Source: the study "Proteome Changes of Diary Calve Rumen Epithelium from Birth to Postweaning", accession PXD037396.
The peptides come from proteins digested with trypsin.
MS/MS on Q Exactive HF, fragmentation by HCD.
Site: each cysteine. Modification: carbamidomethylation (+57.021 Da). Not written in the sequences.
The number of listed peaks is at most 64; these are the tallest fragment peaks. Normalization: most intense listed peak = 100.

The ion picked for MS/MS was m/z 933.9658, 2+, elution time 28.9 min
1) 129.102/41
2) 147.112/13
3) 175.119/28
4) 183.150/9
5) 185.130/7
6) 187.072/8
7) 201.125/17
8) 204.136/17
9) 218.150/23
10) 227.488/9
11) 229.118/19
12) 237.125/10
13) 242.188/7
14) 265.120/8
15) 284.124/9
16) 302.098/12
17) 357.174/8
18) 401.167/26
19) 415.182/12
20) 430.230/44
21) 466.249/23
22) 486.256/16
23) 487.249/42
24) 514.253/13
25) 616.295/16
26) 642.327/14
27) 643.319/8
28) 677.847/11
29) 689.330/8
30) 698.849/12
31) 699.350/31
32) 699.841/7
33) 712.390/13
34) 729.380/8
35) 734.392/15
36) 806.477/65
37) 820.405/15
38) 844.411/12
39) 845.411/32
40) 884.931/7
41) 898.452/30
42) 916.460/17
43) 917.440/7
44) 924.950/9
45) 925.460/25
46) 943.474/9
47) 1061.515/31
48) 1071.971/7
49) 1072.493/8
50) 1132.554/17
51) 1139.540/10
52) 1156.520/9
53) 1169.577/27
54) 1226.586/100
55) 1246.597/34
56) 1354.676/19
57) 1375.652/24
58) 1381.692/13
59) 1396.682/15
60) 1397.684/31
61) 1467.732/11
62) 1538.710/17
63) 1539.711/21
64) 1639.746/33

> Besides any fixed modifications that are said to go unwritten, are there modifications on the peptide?
Nope.

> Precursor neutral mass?
With 1.00728 as the proton mass, (m/z − 1.00728) × 2 = 1865.917 Da.

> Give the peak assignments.
175.119,y1
466.249,y4
712.390,y6
898.452,y8
1061.515,y9
1132.554,y10
1246.597,y11
1375.652,y12
1538.710,y13
1639.746,y14
924.950,parent-H2O^2
1539.711,y13+i

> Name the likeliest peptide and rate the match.
KVTYENAYGEFVGPHR
ID confidence: 99%
Lower-ranked matches: none

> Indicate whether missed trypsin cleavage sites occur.
The missed-cleavage count is 1, with no cut after K1.